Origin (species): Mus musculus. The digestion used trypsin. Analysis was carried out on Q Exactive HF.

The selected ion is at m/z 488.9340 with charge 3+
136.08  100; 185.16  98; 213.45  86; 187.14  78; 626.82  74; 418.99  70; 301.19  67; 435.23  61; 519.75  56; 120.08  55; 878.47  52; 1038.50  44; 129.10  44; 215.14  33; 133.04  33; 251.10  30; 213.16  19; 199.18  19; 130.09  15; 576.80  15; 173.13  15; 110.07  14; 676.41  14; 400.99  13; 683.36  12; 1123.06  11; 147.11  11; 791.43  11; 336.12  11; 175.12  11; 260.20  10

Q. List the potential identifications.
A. VLTLC[Carbamidomethyl]SDLKPYR
Est. probability: 0.99

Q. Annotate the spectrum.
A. 133.04 [Imm-C(cam)] | 136.08 [Imm-Y] | 175.12 [y1] | 185.16 [a2] | 187.14 [int LT-CO] | 213.16 [b2] | 215.14 [int LT] | 435.23 [y3] | 519.75 [y8²⁺] | 626.82 [y10²⁺] | 676.41 [y5] | 683.36 [y11²⁺] | 878.47 [y7] | 1038.50 [y8]

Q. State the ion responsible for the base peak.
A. At m/z 136.08 the ion is Imm-Y, which denotes the immonium ion of tyrosine.

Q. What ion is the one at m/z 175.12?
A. What appears at m/z 175.12 is y1, namely the last residue (R), charge 1+.

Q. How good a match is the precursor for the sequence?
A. Since the calculated m/z is 488.9342, the error works out to -0.3 ppm.

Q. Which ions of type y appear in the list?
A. y1, y3, y5, y7, y8, y10 and y11.